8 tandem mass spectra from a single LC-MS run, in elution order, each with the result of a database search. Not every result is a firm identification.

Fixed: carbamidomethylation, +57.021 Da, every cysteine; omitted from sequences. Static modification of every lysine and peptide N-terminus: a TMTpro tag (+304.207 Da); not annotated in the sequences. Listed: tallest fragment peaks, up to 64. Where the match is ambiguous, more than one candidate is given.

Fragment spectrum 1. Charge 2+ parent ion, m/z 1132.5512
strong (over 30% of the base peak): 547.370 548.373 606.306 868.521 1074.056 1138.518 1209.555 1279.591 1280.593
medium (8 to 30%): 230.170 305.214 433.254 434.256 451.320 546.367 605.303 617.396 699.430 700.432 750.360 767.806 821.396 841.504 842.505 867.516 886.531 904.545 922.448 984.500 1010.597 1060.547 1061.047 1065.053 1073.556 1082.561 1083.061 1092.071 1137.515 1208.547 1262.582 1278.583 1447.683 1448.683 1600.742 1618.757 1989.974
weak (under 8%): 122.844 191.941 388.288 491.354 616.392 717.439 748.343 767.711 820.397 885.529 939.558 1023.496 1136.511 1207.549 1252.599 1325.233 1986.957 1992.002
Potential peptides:
1. EGDGSATTDAAPATS[Phospho]PK (98%)
Molecular formula: C79[13C]14H153N20[15N]4O38P
Fragment ions: y1 at 451.32, y2 at 548.37, y6 at 984.50, b1 at 434.26, b3 at 606.31, b5 at 750.36, b6 at 821.40, b7 at 922.45, b8 at 1023.50, b9 at 1138.52, b10 at 1209.56, b11 at 1280.59, b13 at 1448.68, y3-H3PO4 at 617.40, y6-H3PO4 at 886.53, b11-H2O at 1262.58, b15-H3PO4 at 1618.76, a11 at 1252.60, tag ion at 305.21

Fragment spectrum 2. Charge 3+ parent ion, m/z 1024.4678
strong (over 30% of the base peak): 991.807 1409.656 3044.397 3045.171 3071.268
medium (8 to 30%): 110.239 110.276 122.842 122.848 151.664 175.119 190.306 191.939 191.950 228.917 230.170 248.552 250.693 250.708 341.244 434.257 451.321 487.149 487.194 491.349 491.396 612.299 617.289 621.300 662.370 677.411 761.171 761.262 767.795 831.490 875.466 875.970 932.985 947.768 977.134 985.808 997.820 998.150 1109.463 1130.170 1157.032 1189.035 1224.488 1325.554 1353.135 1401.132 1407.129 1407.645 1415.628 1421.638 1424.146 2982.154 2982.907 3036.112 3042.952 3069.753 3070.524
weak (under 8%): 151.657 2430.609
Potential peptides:
1. ELDREDKAS[Phospho]DDEMMTPESER (90%)
Molecular formula: C109[13C]14H202N29[15N]4O51PS2
Fragment ions: y1 at 175.12, y5 at 617.29, y9 at 1109.46, y10 at 1224.49, b1 at 434.26, b3 at 662.37, b10-H3PO4^2+ at 875.47, b11-H3PO4^2+ at 932.99, prec-H3PO4^3+ at 991.81, b10-H3PO4^2+ M+1 at 875.97

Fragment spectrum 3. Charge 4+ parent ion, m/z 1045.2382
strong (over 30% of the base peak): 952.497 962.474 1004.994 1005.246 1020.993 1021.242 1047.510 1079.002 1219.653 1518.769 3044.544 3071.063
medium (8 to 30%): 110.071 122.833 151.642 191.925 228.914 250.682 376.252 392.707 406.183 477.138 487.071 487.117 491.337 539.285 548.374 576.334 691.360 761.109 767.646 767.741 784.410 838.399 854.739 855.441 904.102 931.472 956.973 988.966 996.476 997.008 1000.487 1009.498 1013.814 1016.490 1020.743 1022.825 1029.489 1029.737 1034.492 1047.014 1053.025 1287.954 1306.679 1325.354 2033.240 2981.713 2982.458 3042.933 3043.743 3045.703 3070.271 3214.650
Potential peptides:
1. AAEDM[Oxidation]PEAEQDLERAPT[Phospho]PGGGHPDSPGLPAPAGQQQR (90%)
Molecular formula: C165[13C]7H271N50[15N]2O65PS
Fragment ions: y7 at 784.41, y7^2+ at 392.71, y8 at 855.44, y9 at 952.50, y12 at 1219.65, y13 at 1306.68, y15 at 1518.77, y20^2+ at 962.47, b1 at 376.25, b3 at 576.33, b4 at 691.36, b5 at 838.40, b15^2+ at 988.97, b7-CH4SO at 1000.49, b17-H3PO4^2+ at 1079.00, prec-H3PO4^4+ at 1020.74, internal PGGGH at 406.18, immonium H at 110.07, prec-H3PO4^4+ M+1 at 1020.99, prec-H3PO4^4+ M+2 at 1021.24

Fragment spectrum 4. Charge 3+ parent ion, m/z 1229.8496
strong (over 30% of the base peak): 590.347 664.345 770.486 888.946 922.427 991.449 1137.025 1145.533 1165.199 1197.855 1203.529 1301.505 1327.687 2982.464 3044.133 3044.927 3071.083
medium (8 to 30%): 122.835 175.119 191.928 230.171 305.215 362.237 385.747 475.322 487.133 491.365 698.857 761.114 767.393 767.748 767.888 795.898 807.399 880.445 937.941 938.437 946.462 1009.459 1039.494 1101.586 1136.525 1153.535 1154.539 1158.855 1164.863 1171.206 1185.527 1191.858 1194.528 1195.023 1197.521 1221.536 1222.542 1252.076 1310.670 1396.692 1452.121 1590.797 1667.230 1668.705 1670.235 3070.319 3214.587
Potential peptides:
1. GLNGCDS[Phospho]PDPDADDSVGHS[Phospho]PESEDKYR (99%)
Molecular formula: C133[13C]14H227N37[15N]4O63P2S
Fragment ions: y1 at 175.12, y3 at 770.49, y3^2+ at 385.75, y6 at 1101.59, y8 at 1327.69, y8^2+ at 664.35, y13^2+ at 937.94, y18^2+ at 1194.53, b1 at 362.24, b2 at 475.32, y8-NH3 at 1310.67, y9-H3PO4^2+ at 698.86, y10-H3PO4^2+ at 767.39, y11-H3PO4 at 1590.80, y11-H3PO4^2+ at 795.90, y13-H3PO4^2+ at 888.95, y14-H3PO4^2+ at 946.46, y16-H3PO4^2+ at 1039.49, y18-H3PO4^2+ at 1145.53, y18-H2O^2+ at 1185.53, tag ion at 305.22, y10-H3PO4^2+ M+1 at 767.89, y13^2+ M+1 at 938.44, y18^2+ M+1 at 1195.02

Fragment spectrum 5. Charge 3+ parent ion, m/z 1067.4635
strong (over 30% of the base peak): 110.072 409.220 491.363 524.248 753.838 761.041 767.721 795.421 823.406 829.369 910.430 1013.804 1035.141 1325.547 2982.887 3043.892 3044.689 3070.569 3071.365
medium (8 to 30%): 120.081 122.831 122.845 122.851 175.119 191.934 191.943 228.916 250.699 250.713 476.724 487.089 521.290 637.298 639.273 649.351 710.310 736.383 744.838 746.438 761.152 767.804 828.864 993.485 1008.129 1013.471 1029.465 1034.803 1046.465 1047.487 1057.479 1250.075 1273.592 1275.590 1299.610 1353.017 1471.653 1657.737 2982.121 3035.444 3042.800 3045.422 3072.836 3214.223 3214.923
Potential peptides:
1. SEQSSMS[Phospho]IEFGQESPEHSLAMDFSR (65%)
2. SEQSSMSIEFGQESPEHS[Phospho]LAMDFSR (10%)
3. SEQSSMSIEFGQES[Phospho]PEHSLAMDFSR (10%)
Fragment ions for the first candidate: y1 at 175.12, y3 at 409.22, y4 at 524.25, b2 at 521.29, b3 at 649.35, b4 at 736.38, b5 at 823.41, y9-NH3 at 1046.47, a5 at 795.42, prec-H3PO4^3+ at 1034.80, immonium H at 110.07, immonium F at 120.08, prec-H3PO4^3+ M+1 at 1035.14

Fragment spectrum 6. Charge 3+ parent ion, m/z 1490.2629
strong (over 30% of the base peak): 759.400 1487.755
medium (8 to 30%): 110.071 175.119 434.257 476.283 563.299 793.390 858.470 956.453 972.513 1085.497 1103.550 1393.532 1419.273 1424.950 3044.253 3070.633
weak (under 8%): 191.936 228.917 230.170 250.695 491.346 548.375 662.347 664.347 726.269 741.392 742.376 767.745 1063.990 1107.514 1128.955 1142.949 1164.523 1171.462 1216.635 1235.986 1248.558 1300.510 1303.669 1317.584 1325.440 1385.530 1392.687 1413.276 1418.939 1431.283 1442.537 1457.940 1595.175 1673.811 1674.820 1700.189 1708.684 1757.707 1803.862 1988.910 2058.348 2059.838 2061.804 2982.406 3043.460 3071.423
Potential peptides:
1. EETEYEYS[Phospho]GS[Phospho]EEEDDSHGEEGEPSSIMNVPGESTLR (80%)
2. EETEYEYS[Phospho]GSEEEDDS[Phospho]HGEEGEPSSIMNVPGESTLR (10%)
3. EETEYEYSGS[Phospho]EEEDDS[Phospho]HGEEGEPSSIMNVPGESTLR (5%)
Fragment ions for the first candidate: y1 at 175.12, y4 at 476.28, y6 at 662.35, y7 at 759.40, y8 at 858.47, y9 at 972.51, y10 at 1103.55, y11 at 1216.64, y12 at 1303.67, y14 at 1487.76, y16 at 1673.81, y19 at 1988.91, y22^2+ at 1164.52, b1 at 434.26, b2 at 563.30, b3 at 664.35, b4 at 793.39, b5 at 956.45, b6 at 1085.50, b7 at 1248.56, y7-H2O at 741.39, y7-NH3 at 742.38, b8-H3PO4 at 1317.58, b22-H3PO4^2+ at 1442.54, immonium H at 110.07, y16 M+1 at 1674.82

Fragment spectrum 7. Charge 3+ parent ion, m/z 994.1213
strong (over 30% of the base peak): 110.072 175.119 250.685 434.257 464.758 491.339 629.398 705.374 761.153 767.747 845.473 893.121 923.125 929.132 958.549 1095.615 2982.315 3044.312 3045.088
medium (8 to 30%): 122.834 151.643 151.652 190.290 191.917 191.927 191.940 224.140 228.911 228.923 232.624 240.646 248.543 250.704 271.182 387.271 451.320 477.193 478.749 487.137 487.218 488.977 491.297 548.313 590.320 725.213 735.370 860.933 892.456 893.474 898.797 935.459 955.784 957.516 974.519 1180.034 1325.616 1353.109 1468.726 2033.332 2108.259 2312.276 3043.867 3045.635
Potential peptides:
1. EPSSS[Phospho]SLCS[Phospho]IDEEHLTDIEIVR (50%)
2. EPSSSS[Phospho]LCS[Phospho]IDEEHLTDIEIVR (20%)
3. EPSSS[Phospho]S[Phospho]LCSIDEEHLTDIEIVR (10%)
Fragment ions for the first candidate: y1 at 175.12, y3 at 387.27, y5 at 629.40, y7 at 845.47, y8 at 958.55, y9 at 1095.62, y9^2+ at 548.31, y12 at 1468.73, b1 at 434.26, b4 at 705.37, b7-H3PO4 at 974.52, immonium H at 110.07

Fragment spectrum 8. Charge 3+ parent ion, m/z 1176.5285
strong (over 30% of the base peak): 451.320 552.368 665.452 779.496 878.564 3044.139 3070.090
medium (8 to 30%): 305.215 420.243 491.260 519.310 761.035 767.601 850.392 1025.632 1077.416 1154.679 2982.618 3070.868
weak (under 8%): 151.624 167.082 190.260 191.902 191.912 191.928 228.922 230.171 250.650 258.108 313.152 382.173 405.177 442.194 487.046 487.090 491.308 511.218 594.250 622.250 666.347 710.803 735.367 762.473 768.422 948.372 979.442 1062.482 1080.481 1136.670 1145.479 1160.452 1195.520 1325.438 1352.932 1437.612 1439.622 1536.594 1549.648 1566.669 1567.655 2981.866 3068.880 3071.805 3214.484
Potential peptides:
1. DVM[Oxidation]S[Phospho]DETNNEETES[Phospho]PSQEFVNITK (75%)
2. DVM[Oxidation]S[Phospho]DETNNEETESPS[Phospho]QEFVNITK (10%)
Fragment ions for the first candidate: y1 at 451.32, y2 at 552.37, y3 at 665.45, y4 at 779.50, y5 at 878.56, y6 at 1025.63, y7 at 1154.68, b1 at 420.24, b2 at 519.31, b3 at 666.35, b5 at 948.37, b6 at 1077.42, y4-NH3 at 762.47, y7-H2O at 1136.67, y11-H3PO4^2+ at 768.42, b4-H3PO4 at 735.37, b5-H3PO4 at 850.39, b6-H3PO4 at 979.44, b7-H3PO4 at 1080.48, b7-H2O at 1160.45, b10-H3PO4 at 1437.61, b11-H3PO4 at 1566.67, internal QE at 258.11, internal PSQ at 313.15, internal QEF at 405.18, internal PSQE at 442.19, tag ion at 305.22

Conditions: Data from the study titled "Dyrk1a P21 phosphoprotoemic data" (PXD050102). The analysed material came from Mus musculus. Recorded for this sample: material: whole brain; time: postnatal day 21; extract: phosphopeptide immunoaffinity enrichment. Enzyme: trypsin. Fragment spectra were generated by HCD and measured on Orbitrap Fusion.